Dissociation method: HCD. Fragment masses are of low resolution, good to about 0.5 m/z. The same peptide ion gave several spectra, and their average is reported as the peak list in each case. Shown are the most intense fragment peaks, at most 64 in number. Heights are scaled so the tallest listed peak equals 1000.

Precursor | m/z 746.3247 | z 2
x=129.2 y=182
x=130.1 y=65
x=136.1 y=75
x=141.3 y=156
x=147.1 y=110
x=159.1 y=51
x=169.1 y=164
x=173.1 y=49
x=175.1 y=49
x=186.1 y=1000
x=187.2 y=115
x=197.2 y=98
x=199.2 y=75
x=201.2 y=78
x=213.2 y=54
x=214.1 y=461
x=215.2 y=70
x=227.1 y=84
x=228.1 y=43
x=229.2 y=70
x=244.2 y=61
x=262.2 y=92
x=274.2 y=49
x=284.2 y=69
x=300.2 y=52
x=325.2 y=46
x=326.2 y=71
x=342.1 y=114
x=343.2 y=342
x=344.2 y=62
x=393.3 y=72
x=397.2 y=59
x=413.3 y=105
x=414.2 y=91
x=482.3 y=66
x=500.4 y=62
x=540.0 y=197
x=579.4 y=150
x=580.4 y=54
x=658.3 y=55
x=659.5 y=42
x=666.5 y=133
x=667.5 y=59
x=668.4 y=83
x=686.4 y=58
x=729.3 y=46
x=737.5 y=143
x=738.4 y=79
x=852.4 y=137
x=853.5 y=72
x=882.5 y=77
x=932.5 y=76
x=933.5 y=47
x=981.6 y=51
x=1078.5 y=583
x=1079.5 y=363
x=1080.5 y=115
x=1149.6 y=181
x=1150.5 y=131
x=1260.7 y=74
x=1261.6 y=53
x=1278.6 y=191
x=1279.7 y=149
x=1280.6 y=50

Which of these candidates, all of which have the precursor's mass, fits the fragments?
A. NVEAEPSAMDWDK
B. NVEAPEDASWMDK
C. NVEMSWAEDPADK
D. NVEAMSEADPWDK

B: NVEAPEDASWMDK. Matched ions (b and y): 10 for A, 15 for B, 6 for C and 9 for D.

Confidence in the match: very high
Fragment matches:
186.1 a2
1078.5 y9
214.1 b2
1079.5 y9 iso1
343.2 b3
540.0 y9²⁺
1278.6 y11
129.2 y1-H2O
1149.6 y10
579.4 y4
1279.7 y11 iso1
852.4 y7
666.5 y5
1150.5 y10 iso1
147.1 y1
197.2 b2-NH3
262.2 y2
1260.7 y11-H2O
393.3 y3
853.5 y7 iso1
326.2 b3-NH3
244.2 y2-H2O
397.2 b4-NH3
667.5 y5 iso1
580.4 y4 iso1
159.1 Imm-W
981.6 y8
325.2 b3-H2O